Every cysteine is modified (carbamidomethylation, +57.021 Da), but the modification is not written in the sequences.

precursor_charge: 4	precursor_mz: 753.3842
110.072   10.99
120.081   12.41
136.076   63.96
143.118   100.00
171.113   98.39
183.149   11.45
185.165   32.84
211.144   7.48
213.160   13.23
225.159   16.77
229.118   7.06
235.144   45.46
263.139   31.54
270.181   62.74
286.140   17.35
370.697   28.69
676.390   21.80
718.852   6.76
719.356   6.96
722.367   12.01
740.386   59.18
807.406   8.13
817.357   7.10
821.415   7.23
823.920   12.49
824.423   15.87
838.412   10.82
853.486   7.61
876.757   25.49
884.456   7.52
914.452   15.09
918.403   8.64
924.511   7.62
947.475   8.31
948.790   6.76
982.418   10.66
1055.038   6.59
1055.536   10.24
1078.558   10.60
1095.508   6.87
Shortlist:
#1 GIVLDSGDGVTHNVPIYEGYALPHAIM[Oxidation]R (highly likely, 90%)
Mods: oxidation on M27
Calculated monoisotopic mass: 3009.5018 Da
Explained intensity: 74%
Bonds covered: 8 of 27
Precursor neutral mass: 3009.508 Da
Order not fixed by the main ion series: G1-I2, S6-V14, P15-I16, Y17-Y20, A21-L22, P23-R28
Peak labels:
110.072,immonium H
136.076,immonium Y
143.118,a2
171.113,b2
183.149,int PI-28
185.165,int IV-28
211.144,int PI
213.160,int IV
229.118,int LD
270.181,b3
370.697,y6^2
676.390,y6-64
718.852,y12^2
719.356,y12^2 isotope
722.367,b15-18^2
740.386,y6
823.920,y14^2
824.423,y14^2 isotope
838.412,y23^3
876.757,y24^3
914.452,y25^3
924.511,y8
947.475,y26^3

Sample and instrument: Material from Homo sapiens was analysed. Sample conditions: material: prostate tissue (FFPE); method: Super-SILAC spike-in, Q Exactive; extract: whole cell protein extract, FASP, SAX fractionated. Fragment ions were generated by HCD.